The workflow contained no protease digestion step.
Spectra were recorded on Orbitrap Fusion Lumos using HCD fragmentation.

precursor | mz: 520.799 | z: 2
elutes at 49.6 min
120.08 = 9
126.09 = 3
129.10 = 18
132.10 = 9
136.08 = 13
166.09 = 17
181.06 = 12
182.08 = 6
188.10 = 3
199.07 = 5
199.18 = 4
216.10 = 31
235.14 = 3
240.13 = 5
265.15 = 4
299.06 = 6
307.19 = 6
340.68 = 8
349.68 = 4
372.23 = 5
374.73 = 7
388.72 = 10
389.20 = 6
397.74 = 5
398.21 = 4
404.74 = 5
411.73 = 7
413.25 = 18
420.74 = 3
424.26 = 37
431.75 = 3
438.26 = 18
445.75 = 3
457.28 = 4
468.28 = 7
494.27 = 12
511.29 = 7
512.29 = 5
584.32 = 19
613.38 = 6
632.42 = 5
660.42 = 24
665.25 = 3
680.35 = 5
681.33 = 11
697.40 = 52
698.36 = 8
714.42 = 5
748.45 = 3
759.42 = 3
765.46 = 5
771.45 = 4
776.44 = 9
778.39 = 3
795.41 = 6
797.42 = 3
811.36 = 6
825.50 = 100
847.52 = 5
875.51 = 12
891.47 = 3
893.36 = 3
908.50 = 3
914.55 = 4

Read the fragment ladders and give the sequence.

The precursor's neutral mass is 1039.583 Da, given m/z 520.799 and charge 2+.

With water plus a proton (19.018) as the starting point, the y ladder from the C-terminus reads:
y1 166.09: +147.07 = F
y2 265.15: +99.06 = V
y4 584.32: +319.17 = a gap that may be R + Y (this step gives no order)
y5 697.40: +113.08 = L/I
y6 825.50: +128.10 = K
The whole peptide (MH+) lies 215.09 above the last y ion, matching a gap that may be N + T, or Q + S (this step gives no order)

Take a proton (1.007) as the start and read the b series from the N-terminus:
b2 216.10: +215.09 = a gap that may be N + T, or Q + S (this step gives no order)
b4 457.28: +241.18 = a gap that may be K + L/I (this step gives no order)
b5 613.38: +156.10 = R
b6 776.44: +163.06 = Y
b7 875.51: +99.07 = V
From the last b ion up to MH+ less water: 147.07 = F

So far the sequence reads <gap 215.09>KLRYVF, with masses in place of the unread parts. Mass does not tell L from I, so L stands for either.

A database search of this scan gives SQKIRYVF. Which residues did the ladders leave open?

215.09 Da is SQ, whose residues add up to 215.091.
Total: 1039.581 Da calculated, 1039.583 Da from the precursor.

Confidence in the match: very high
Annotation: 120.08 [imm. F] | 136.08 [imm. Y] | 166.09 [y1] | 188.10 [a2] | 199.07 [b2-NH3] | 216.10 [b2] | 265.15 [y2] | 307.19 [b5++] | 388.72 [b6++] | 404.74 [y6-NH3++] | 413.25 [y6++] | 438.26 [b7++] | 457.28 [b4] | 512.29 [p-NH3++] | 584.32 [y4] | 613.38 [b5] | 697.40 [y5] | 748.45 [a6] | 759.42 [b6-NH3] | 776.44 [b6] | 825.50 [y6] | 847.52 [a7] | 875.51 [b7]